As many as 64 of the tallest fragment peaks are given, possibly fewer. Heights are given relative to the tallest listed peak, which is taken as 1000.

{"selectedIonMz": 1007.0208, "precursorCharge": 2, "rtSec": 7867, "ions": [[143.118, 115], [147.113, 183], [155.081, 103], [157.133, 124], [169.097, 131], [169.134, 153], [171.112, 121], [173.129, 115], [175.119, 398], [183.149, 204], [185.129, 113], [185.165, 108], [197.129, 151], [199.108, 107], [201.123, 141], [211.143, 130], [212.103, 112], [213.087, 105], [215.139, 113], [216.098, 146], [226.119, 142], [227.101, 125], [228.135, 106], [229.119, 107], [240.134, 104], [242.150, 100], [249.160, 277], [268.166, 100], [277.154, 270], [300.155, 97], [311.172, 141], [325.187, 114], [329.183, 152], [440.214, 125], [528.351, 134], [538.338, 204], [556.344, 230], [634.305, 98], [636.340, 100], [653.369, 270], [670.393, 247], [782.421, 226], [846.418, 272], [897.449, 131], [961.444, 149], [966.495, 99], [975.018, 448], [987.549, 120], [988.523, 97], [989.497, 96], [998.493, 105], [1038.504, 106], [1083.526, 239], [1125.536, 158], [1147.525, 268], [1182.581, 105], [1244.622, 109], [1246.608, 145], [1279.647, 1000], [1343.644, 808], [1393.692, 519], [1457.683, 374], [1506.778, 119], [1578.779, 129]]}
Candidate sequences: {"KVNTLNPVWDYTM[Oxidation]IFR": "almost certain, 99%"}
Modifications: oxidation on M13 | Monoisotopic mass: 2012.0190 Da | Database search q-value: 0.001 | Precursor neutral mass: 2012.027 Da | Order not fixed by the main ion series: K1-L5, P7-V8, Y11-F15
Explained peaks:
  175.12 y1
  846.42 y6
  961.44 y7
  1147.53 y8
  1343.64 y10
  1457.68 y11
  556.34 b5
  670.39 b6
  782.42 y6-CH4SO
  897.45 y7-CH4SO
  1083.53 y8-CH4SO
  1279.65 y10-CH4SO
  1393.69 y11-CH4SO
  1506.78 y12-CH4SO
  211.14 b2-NH3
  325.19 b3-NH3
  538.34 b5-H2O
  528.35 a5
  975.02 precursor-CH4SO++
  311.17 int NPV
  329.18 int NTL

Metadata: Sample details: method: Q Exactive HF. The protease here was trypsin. Method used for fragmentation: HCD.